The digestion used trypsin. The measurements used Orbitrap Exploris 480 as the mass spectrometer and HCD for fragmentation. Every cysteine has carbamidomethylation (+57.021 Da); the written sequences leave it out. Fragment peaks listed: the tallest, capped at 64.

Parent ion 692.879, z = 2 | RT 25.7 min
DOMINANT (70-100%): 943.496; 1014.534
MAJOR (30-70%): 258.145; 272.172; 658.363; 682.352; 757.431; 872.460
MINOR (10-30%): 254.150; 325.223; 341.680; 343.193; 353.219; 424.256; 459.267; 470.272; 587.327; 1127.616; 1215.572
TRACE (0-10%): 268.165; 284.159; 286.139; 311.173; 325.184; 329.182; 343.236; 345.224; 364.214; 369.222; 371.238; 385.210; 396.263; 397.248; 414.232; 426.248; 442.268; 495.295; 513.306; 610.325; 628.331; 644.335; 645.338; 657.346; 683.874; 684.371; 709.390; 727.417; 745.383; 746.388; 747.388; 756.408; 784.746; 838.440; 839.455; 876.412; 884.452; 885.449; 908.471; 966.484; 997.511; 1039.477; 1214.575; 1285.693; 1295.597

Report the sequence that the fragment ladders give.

Precursor neutral mass is 1383.743 Da (m/z 692.879, charge state 2+).

y ladder (C-terminus first), start = water + proton (19.018):
y(n) 345.224: +326.206 = an open gap
y(n) 459.267: +114.043 = N
y(n) 587.327: +128.060 = Q
y(n) 658.363: +71.036 = A
y(n) 757.431: +99.068 = V
y(n) 872.460: +115.029 = D
y(n) 943.496: +71.036 = A
y(n) 1014.534: +71.038 = A
y(n) 1127.616: +113.082 = L/I
y(n) 1285.693: +158.077 = perhaps A + S, or G + T (order unknown)
End of the y ladder to MH+: 99.06 = V

The b series goes from the N-terminus, and its starting value is a proton (1.007):
b(n) 258.145: +257.138 = perhaps E + K, or R + T (order unknown)
b(n) 442.268: +184.123 = perhaps A + L/I (order unknown)
b(n) 513.306: +71.038 = A
b(n) 628.331: +115.025 = D

What the steps support is V<158.077>LAADVAQN<326.206>; they leave the rest open. Read L as L or I.

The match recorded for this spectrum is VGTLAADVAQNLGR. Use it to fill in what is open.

GT accounts for the 158.077 gap (calc. 158.069).
LGR accounts for the 326.206 gap (calc. 326.207).
The whole peptide comes to 1383.747 Da, against 1383.743 measured.

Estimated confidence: confident, 99%
Annotated peaks: 258.145 = b3, 286.139 = ADV internal, 345.224 = y3, 353.219 = b4-18, 424.256 = b5-18, 442.268 = b5, 459.267 = y4, 495.295 = b6-18, 513.306 = b6, 587.327 = y5, 610.325 = b7-18, 628.331 = b7, 658.363 = y6, 683.874 = precursor-18^2+, 684.371 = precursor-17^2+, 709.390 = b8-18, 757.431 = y7, 872.460 = y8, 943.496 = y9, 997.511 = y10-17, 1014.534 = y10, 1127.616 = y11, 1285.693 = y13